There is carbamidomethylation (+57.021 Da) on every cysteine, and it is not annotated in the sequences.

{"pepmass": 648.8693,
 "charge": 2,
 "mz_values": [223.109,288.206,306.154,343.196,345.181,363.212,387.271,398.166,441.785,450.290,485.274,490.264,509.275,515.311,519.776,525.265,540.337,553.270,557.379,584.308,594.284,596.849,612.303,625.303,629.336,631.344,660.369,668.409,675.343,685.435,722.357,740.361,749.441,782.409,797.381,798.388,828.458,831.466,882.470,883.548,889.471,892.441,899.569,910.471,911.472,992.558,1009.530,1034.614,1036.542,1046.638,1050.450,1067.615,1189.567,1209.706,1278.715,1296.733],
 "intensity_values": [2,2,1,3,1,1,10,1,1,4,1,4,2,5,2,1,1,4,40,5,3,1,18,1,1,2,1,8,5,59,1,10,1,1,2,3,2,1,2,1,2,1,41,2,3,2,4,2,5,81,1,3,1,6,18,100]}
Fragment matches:
| m/z | ion |
|---|---|
| 288.206 | y2 |
| 387.271 | y3 |
| 557.379 | y5 |
| 685.435 | y6 |
| 899.569 | y7 |
| 450.290 | y7 2+ |
| 1046.638 | y8 |
| 1209.706 | y9 |
| 398.166 | b3 |
| 612.303 | b4 |
| 740.361 | b5 |
| 797.381 | b6 |
| 910.471 | b7 |
| 1009.530 | b8 |
| 668.409 | y6-NH3 |
| 515.311 | y8-NH3 2+ |
| 596.849 | y9-NH3 2+ |
| 594.284 | b4-H2O |
| 722.357 | b5-H2O |
| 892.441 | b7-H2O |
| 223.109 | a2 |
| 584.308 | a4 |
| 882.470 | a7 |
| 1296.733 | parent |
| 343.196 | internal K[+86.0368]Q |
| 490.264 | internal FK[+86.0368]Q |
Call: SYFK[+86.0368]QGLVIR
ID confidence: 0.90
Mods: hydroxyisobutyrylation on K4; Theoretical neutral mass: 1295.7238 Da; Bond coverage: 8 of 9; From protein: Villin-1 (Vil1, Q62468); Neutral mass: 1295.724 Da

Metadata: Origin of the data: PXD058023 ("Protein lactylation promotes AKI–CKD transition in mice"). Biological source: Mus musculus. Conditions of this sample: material: kidney. Proteolytic enzyme: trypsin. Spectra were acquired on timsTOF Pro. Fragments with a clear isotope pattern were recalculated as singly charged ions.